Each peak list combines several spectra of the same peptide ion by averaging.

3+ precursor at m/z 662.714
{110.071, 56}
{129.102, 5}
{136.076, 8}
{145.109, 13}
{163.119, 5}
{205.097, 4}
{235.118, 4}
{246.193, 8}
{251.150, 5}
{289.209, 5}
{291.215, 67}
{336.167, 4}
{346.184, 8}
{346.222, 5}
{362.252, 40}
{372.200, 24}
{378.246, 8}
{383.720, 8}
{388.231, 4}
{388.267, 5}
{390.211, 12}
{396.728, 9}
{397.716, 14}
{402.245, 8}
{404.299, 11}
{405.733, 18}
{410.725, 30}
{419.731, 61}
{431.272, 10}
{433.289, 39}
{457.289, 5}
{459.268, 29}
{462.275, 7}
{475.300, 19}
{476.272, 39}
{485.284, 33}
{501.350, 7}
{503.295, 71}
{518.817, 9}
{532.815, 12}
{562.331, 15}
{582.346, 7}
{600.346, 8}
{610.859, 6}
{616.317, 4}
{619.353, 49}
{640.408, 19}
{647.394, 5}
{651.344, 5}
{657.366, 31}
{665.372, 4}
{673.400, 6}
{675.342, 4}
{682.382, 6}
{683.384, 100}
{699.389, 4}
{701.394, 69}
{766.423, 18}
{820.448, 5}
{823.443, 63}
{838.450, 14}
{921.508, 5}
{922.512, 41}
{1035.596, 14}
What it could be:
  (+144.10)-SGTLPTHLIVGFGEAAK(+144.10) (0.99)
Mods: an iTRAQ 4-plex tag on the N-terminus and an iTRAQ 4-plex tag on K17; Molecular formula: C85[13C]6H148N22[15N]2O25; Calculated mass: 1985.1189 Da; Share of listed intensity explained: 77%; Bond coverage: 14 of 16; Order not shown by the fragments: S1-T3
Fragment ions:
{110.071, 56} imm(H)
{129.102, 5} ?
{136.076, 8} ?
{145.109, 13} tag ion
{163.119, 5} ?
{205.097, 4} int(GF)
{235.118, 4} ?
{246.193, 8} ?
{251.150, 5} int(HL)
{289.209, 5} ?
{291.215, 67} y1
{336.167, 4} int(PTH)
{346.184, 8} ?
{346.222, 5} ?
{362.252, 40} y2
{372.200, 24} b3-H2O
{378.246, 8} ?
{383.720, 8} ?
{388.231, 4} ?
{388.267, 5} ?
{390.211, 12} b3
{396.728, 9} ?
{397.716, 14} ?
{402.245, 8} ?
{404.299, 11} ?
{405.733, 18} ?
{410.725, 30} b7-H2O^2
{419.731, 61} b7^2
{431.272, 10} ?
{433.289, 39} y3
{457.289, 5} ?
{459.268, 29} ?
{462.275, 7} ?
{475.300, 19} a4
{476.272, 39} b8^2
{485.284, 33} b4-H2O
{501.350, 7} ?
{503.295, 71} b4
{518.817, 9} ?
{532.815, 12} b9^2
{562.331, 15} y4
{582.346, 7} b10^2
{600.346, 8} b5
{610.859, 6} b11^2
{616.317, 4} ?
{619.353, 49} y5
{640.408, 19} ?
{647.394, 5} ?
{651.344, 5} ?
{657.366, 31} ?
{665.372, 4} ?
{673.400, 6} a6
{675.342, 4} ?
{682.382, 6} ?
{683.384, 100} b6-H2O
{699.389, 4} ?
{701.394, 69} b6
{766.423, 18} y6
{820.448, 5} b7-H2O
{823.443, 63} y7
{838.450, 14} b7
{921.508, 5} ?
{922.512, 41} y8
{1035.596, 14} y9

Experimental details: organism=Plasmodium falciparum. The peptide ions were fragmented by HCD.